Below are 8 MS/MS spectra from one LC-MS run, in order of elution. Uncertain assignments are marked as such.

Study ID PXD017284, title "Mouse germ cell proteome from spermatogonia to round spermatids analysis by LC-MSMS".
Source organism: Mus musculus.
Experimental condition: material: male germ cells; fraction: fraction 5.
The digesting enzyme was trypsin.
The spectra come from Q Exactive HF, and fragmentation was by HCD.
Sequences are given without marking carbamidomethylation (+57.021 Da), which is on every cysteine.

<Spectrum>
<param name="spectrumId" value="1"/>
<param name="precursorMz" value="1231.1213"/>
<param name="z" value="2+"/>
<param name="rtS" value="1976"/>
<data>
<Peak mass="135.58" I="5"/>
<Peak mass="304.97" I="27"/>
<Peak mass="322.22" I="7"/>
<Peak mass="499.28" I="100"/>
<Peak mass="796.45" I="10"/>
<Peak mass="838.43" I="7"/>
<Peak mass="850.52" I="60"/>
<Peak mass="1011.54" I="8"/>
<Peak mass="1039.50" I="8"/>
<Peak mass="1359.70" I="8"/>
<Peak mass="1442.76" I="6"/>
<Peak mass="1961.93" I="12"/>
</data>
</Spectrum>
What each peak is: y5 499.28, y8 796.45, b10 838.43, y11 1011.54, b13 1039.50, b25 1961.93
Candidates: {"KTGSPGGPGVGGSPGGGAAGASPSLPPSAK with an M+1 precursor": "60%"}

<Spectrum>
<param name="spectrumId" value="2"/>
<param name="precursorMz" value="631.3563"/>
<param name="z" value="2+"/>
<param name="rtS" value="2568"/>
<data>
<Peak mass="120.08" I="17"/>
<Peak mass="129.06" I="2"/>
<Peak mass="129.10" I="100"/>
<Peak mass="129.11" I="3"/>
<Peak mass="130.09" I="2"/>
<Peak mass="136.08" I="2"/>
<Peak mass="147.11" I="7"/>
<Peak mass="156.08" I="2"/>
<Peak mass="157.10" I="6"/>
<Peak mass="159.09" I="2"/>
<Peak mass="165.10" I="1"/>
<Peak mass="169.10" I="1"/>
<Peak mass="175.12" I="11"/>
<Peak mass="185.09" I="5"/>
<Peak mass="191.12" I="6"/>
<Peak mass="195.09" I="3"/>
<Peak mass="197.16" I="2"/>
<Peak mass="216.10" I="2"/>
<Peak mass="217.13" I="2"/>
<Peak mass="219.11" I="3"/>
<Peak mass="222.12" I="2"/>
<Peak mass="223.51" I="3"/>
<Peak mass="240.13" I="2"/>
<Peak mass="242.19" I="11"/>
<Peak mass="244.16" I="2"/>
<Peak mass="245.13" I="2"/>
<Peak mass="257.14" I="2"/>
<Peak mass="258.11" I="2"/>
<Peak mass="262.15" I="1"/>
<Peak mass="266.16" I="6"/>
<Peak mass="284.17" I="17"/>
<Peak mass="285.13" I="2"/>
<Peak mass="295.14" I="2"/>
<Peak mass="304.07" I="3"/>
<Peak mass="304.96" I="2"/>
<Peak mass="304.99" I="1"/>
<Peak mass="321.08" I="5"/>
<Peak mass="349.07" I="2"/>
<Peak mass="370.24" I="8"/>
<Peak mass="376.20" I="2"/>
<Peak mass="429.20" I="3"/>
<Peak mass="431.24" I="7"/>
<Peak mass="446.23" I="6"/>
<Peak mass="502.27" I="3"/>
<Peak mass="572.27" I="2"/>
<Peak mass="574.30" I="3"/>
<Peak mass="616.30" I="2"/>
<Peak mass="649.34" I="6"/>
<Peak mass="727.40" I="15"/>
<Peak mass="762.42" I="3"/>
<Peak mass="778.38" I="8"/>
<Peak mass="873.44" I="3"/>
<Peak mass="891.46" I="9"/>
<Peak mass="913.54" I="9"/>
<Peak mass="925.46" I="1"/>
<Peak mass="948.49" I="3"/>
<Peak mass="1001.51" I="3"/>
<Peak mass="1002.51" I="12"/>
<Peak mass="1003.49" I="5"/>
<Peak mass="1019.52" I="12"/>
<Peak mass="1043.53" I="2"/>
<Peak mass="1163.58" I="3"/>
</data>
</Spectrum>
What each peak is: Imm-F 120.08, y1-H2O 129.10, y1-NH3 130.09, y1 147.11, b2 242.19, y2-H2O 266.16, y2 284.17, b3 370.24, y3 431.24, y7^2 446.23, y4 502.27, y5 649.34, y6 762.42, y7 891.46, y8-H2O 1001.51, y8-NH3 1002.51, y8 1019.52
Candidates: {"LKQELFAFHK with an M+1 precursor": "99%"}
Protein match: Lethal(2) giant larvae protein homolog 1 (Llgl1, Q80Y17) | Position in protein: 18-27

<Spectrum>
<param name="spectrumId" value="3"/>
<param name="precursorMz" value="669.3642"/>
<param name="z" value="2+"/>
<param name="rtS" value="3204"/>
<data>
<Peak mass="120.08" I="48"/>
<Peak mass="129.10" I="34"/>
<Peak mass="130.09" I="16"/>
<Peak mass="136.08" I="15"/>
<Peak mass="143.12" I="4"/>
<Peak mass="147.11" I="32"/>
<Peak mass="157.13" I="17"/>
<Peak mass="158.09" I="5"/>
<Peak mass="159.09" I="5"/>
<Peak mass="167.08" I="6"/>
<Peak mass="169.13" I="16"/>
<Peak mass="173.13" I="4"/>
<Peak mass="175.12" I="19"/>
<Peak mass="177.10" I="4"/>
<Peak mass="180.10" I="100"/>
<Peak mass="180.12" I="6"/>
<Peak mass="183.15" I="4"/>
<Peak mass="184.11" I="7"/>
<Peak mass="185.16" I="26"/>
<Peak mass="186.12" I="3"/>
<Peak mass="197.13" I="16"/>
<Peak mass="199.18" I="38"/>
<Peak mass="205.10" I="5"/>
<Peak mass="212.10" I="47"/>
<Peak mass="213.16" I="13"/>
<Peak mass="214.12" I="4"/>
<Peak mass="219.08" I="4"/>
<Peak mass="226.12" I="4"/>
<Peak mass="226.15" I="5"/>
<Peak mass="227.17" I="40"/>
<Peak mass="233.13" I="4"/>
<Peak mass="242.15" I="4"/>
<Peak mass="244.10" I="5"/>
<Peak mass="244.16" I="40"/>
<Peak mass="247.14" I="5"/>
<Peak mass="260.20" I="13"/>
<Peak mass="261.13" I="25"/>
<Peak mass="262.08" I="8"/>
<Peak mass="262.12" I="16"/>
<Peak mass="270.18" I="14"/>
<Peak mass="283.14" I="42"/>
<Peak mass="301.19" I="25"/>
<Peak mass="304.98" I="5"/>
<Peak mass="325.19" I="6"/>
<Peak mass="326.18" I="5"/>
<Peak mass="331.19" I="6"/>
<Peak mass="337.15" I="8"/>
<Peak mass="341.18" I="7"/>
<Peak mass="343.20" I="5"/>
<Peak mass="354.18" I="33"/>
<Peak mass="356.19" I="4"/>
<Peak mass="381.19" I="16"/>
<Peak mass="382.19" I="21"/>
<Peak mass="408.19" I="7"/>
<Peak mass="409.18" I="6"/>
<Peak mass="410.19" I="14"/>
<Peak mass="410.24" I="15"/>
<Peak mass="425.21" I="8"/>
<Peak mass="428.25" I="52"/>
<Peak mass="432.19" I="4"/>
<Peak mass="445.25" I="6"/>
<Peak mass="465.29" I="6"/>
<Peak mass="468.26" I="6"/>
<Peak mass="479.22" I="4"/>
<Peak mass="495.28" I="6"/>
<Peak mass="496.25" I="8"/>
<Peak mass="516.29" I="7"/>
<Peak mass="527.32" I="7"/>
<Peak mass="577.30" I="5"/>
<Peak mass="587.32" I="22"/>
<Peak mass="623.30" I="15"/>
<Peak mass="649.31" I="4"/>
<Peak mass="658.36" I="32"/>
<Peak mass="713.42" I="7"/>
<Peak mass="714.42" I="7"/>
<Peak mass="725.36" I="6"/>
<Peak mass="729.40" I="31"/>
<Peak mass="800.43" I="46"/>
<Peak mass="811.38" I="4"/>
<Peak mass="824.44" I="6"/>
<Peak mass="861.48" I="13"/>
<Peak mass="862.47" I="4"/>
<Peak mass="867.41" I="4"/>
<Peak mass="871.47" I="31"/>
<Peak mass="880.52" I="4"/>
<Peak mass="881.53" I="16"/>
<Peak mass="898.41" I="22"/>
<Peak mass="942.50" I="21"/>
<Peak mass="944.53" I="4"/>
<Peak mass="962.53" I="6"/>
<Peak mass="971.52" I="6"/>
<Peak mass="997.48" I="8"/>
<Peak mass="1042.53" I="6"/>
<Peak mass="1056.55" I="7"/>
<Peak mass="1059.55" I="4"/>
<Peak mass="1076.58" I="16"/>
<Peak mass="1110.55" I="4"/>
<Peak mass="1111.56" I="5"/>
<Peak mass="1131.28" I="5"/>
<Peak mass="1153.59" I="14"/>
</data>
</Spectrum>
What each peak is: a2 157.13, y1-NH3 158.09, y1 175.12, y5 445.25, y6 516.29, y14^2 577.30, y7 587.32, y8 658.36, y9 729.40, y10 800.43, y11 871.47, y12 942.50, y13 1056.55, y14 1153.59
Candidates: {"AIPNAAAAAAAAAAGR": "99%"}
Mass error: -5.5 ppm | Protein match: Polypyrimidine tract-binding protein 2 (Ptbp2, Q91Z31) | Position in protein: 311-326

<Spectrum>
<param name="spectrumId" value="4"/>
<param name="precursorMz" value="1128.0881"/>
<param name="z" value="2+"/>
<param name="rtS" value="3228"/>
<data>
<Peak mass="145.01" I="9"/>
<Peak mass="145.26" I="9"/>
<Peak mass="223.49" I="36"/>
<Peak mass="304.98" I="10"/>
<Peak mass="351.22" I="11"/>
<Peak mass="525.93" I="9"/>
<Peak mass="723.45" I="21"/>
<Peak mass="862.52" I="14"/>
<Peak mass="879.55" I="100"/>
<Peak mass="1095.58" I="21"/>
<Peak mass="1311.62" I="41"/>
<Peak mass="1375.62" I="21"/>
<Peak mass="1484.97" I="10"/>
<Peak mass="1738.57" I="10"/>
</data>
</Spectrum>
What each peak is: y8-NH3 862.52, y8 879.55, b12 1375.62
Candidates: {"M(ox)IMATNRPDTLDPALLRPGR with an M+1 precursor": "30%", "MIM(ox)ATNRPDTLDPALLRPGR with an M+1 precursor": "25%"}
The peaks do not settle the modification site.

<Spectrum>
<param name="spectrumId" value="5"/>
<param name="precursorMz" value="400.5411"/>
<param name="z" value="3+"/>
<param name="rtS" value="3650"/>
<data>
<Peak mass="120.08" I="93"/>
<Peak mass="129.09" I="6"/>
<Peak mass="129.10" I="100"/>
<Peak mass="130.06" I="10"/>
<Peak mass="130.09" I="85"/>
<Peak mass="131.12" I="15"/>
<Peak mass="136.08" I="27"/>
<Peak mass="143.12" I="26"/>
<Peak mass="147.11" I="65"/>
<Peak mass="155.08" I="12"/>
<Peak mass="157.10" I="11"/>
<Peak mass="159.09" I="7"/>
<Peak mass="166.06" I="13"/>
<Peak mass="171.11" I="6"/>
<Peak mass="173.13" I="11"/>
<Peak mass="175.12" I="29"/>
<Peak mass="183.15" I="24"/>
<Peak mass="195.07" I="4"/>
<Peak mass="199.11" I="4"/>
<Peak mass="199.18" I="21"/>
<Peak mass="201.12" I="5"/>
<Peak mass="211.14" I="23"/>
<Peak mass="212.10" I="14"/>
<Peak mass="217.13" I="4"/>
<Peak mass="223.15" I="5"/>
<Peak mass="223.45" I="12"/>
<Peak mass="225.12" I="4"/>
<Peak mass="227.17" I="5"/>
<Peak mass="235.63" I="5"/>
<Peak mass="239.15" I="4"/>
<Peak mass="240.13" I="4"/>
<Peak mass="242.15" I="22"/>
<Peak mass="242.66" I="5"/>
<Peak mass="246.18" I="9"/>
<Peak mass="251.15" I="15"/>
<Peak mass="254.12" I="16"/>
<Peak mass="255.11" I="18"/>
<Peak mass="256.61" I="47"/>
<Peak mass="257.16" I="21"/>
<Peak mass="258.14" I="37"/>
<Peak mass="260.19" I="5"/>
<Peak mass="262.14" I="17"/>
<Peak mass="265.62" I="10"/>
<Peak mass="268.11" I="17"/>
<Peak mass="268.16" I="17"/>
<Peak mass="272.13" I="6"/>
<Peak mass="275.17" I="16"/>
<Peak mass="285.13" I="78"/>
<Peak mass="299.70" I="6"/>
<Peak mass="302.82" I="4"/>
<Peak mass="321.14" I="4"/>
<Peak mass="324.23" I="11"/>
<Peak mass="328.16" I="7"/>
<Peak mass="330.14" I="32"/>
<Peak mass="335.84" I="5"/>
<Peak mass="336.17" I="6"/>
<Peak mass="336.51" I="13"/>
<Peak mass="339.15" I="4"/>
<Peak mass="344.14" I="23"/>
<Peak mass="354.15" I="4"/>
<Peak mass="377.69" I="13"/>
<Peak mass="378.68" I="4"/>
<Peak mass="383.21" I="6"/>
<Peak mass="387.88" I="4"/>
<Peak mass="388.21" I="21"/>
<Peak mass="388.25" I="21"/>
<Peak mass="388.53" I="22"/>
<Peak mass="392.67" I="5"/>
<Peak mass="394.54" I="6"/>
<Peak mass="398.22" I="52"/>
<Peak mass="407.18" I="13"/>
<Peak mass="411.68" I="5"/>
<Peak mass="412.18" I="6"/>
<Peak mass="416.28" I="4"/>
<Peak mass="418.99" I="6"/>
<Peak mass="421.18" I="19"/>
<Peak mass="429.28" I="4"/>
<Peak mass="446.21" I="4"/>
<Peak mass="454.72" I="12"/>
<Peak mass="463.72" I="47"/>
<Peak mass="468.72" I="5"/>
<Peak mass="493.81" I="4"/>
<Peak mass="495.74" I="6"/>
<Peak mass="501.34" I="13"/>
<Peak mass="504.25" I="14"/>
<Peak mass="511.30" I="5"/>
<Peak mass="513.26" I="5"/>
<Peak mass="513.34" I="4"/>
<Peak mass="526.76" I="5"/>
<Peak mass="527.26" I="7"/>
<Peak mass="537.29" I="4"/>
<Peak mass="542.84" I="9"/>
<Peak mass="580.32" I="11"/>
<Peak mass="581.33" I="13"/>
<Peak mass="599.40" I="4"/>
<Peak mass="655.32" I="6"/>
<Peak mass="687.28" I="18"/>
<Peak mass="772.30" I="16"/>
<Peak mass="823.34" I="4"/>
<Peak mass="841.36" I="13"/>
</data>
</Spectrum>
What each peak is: Imm-F 120.08, y1-H2O 129.10, y1-NH3 130.09, y1 147.11, y2 246.18, int(PGL) 268.16, b5^2 344.14, b6^2 392.67, precursor-H2O^3 394.54, b7-H2O^2 412.18, y4 416.28, b7^2 421.18, b8-H2O^2 468.72, y5 513.34, b9^2 527.26, b5 687.28, b7-H2O 823.34, b7 841.36
Candidates: {"DRPFFPGLVK plus an aluminium ion in place of three protons (+23.958 Da), site not determined": "90%"}

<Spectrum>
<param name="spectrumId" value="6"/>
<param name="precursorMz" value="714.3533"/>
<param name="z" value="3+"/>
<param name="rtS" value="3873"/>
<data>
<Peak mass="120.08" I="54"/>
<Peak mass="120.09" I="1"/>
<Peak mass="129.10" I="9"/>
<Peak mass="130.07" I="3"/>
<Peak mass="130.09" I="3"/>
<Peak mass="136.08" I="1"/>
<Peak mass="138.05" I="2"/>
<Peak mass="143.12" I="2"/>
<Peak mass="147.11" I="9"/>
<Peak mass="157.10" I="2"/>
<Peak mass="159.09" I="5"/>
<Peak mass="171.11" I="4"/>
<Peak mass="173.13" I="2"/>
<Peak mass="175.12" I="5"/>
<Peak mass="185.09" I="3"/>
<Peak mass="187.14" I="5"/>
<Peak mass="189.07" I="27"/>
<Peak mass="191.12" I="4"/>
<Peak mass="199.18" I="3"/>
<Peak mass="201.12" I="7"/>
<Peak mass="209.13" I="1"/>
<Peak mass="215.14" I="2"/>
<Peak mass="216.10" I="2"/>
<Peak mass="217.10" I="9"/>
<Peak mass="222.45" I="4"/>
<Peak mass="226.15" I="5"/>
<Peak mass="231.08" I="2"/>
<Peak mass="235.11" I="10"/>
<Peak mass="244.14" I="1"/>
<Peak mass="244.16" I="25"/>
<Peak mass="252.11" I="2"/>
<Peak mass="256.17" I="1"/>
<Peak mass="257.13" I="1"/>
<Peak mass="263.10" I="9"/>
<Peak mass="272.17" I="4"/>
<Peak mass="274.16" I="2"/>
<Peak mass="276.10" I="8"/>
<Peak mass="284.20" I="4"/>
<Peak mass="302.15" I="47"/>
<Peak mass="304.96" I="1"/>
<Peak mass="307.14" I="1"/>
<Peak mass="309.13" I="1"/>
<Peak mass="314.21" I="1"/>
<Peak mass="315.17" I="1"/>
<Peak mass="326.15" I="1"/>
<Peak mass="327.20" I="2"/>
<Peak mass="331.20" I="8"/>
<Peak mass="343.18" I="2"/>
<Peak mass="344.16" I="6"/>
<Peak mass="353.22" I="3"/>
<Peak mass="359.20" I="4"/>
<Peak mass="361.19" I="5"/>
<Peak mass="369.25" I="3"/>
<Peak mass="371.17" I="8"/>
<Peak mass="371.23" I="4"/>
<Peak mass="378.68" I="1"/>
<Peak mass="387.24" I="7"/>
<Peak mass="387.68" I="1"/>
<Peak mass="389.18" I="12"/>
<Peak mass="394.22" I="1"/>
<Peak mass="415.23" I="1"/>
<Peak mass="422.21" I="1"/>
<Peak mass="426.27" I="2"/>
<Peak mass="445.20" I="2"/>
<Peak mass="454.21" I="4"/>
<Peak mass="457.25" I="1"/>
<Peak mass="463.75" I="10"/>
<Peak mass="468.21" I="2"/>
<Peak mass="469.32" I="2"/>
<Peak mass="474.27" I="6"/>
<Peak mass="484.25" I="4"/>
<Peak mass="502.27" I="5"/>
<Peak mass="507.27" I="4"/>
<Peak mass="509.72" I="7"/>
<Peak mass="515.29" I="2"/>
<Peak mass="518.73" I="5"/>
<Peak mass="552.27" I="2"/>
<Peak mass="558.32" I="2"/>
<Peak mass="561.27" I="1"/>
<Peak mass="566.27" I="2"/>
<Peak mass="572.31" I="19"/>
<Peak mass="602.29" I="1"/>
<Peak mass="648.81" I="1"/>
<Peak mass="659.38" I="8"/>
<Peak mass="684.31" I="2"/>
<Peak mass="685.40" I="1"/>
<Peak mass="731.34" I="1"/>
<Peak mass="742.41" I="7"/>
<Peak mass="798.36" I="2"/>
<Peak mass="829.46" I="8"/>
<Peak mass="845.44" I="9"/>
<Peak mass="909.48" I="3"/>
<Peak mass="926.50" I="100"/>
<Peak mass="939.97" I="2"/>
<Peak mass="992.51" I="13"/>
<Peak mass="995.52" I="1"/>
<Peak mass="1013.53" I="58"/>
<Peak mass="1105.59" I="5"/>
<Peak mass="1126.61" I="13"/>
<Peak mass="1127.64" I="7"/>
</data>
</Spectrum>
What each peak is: Imm-F 120.08, y1-H2O 129.10, y1-NH3 130.09, y1 147.11, y3-H2O^2 157.10, Imm-W 159.09, y2-H2O 226.15, a2 235.11, y2 244.16, int(GGH) 252.11, b2 263.10, int(GGGH) 309.13, int(NLS) 315.17, y3 331.20, y4-H2O 426.27, b9^2 468.21, b10-H2O^2 509.72, b10^2 518.73, y5 558.32, b11-H2O^2 566.27, b12^2 648.81, y6 659.38, b7 684.31, b8 798.36, y7 845.44, y17^2 939.97, y8 992.51, y9 1105.59
Candidates: {"FN(deam)GGGHINHTIFWTNLSPK": "98%"}
Mass error: -5.1 ppm | Protein match: Superoxide dismutase [Mn], mitochondrial (Sod2, P09671) | Position in protein: 90-108

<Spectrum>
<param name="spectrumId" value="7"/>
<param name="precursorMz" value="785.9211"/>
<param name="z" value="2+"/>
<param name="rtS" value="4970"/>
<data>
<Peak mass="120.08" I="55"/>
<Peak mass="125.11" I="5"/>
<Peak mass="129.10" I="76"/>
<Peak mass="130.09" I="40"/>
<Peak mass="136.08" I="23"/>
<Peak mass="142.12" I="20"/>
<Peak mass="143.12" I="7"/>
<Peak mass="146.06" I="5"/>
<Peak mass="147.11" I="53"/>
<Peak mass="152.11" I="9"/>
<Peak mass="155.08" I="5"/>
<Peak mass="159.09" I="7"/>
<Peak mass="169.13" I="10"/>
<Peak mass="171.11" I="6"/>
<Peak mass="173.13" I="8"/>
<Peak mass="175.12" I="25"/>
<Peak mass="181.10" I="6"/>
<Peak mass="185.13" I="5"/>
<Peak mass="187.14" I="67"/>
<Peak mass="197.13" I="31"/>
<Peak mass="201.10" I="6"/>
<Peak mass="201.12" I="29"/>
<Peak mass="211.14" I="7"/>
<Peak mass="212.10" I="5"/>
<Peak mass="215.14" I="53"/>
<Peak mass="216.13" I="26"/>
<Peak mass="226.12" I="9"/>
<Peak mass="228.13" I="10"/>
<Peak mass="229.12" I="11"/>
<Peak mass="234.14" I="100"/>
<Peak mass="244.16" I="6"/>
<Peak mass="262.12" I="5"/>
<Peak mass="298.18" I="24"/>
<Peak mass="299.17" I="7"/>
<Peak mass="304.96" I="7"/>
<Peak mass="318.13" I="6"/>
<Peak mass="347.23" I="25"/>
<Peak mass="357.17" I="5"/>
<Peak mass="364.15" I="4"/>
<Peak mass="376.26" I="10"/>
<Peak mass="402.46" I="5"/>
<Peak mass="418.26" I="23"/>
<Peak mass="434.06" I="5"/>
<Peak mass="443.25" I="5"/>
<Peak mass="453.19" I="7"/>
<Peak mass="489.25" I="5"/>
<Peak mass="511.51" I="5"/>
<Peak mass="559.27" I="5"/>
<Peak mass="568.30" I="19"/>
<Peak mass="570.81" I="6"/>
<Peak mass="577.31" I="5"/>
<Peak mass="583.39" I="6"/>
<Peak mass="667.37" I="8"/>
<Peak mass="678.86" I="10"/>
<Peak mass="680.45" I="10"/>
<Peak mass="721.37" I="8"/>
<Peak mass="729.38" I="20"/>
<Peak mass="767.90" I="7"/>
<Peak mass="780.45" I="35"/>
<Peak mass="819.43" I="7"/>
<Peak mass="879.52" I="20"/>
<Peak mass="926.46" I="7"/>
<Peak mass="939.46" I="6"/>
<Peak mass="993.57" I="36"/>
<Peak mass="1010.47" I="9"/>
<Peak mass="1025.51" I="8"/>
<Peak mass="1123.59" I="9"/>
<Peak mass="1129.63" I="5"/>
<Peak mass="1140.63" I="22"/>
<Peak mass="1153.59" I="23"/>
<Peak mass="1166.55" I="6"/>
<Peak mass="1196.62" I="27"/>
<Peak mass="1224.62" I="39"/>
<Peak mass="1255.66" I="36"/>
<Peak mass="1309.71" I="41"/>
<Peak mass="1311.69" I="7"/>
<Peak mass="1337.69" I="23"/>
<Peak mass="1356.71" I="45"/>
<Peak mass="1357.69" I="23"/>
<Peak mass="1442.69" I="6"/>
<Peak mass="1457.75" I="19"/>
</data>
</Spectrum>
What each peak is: none made
Candidates: no reliable match

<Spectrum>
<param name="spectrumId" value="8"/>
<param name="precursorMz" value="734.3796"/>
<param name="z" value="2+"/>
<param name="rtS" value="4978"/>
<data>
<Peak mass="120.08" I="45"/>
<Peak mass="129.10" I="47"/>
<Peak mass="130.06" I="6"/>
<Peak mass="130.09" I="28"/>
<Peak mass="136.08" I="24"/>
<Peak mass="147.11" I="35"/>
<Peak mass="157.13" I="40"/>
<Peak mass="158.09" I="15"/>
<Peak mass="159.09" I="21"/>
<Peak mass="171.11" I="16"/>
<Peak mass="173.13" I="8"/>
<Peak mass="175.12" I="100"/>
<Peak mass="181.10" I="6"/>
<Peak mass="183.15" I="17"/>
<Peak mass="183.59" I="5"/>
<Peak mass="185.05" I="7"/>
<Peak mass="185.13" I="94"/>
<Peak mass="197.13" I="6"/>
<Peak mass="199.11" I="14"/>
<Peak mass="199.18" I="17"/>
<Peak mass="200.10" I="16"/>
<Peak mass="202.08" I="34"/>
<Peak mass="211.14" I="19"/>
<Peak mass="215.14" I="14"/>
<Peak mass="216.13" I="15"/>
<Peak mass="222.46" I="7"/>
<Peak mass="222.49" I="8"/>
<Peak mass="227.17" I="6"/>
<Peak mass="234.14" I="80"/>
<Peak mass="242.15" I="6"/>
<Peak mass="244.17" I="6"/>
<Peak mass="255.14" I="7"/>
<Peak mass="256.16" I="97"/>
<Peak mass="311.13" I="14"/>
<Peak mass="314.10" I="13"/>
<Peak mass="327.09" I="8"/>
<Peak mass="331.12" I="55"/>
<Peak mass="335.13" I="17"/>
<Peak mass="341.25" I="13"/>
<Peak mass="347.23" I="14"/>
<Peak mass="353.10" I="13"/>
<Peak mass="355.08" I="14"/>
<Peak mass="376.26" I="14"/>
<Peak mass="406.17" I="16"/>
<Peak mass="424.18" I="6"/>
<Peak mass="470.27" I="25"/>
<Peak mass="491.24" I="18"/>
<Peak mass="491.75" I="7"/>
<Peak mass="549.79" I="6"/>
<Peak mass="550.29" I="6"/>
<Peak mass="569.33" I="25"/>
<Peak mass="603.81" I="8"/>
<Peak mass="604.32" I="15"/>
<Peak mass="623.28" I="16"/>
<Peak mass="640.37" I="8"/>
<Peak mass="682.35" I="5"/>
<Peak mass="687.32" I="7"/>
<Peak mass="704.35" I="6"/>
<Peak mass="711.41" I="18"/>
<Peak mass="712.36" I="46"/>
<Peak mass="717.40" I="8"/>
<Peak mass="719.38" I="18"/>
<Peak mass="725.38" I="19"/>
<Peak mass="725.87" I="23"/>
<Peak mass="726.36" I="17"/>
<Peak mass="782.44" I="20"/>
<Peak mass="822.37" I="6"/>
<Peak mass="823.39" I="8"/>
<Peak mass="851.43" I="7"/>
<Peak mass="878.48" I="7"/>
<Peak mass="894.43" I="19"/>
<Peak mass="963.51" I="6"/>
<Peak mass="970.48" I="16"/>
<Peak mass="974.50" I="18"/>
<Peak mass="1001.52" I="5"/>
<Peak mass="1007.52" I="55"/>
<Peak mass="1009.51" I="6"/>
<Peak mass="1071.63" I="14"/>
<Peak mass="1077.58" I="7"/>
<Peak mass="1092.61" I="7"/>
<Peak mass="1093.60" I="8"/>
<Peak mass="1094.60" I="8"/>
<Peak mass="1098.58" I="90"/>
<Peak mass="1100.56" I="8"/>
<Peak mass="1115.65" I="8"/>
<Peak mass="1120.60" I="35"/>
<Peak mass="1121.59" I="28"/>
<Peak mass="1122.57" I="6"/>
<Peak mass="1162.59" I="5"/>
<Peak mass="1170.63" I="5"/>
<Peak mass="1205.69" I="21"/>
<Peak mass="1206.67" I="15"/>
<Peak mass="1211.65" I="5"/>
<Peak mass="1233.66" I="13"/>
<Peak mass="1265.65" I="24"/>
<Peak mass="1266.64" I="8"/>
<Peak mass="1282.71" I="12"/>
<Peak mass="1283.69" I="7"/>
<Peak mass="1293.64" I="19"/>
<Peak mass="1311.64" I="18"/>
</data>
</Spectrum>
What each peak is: y1-NH3 158.09, y1 175.12, b2-NH3 185.05, b2 202.08, b3 353.10, y4 491.24, y5 604.32, y12-NH3^2 682.35, y6 717.40, precursor-H2O^2 725.38, precursor-NH3^2 725.87, y10 1115.65, b11 1162.59, a12 1265.65, b12 1293.64
Candidates: {"SNEILTAIIQGMR plus a sodium ion in place of a proton (+21.982 Da), site not determined": "90%"}
Protein match: Importin subunit beta-1 (Kpnb1, P70168) | Position in protein: 170-182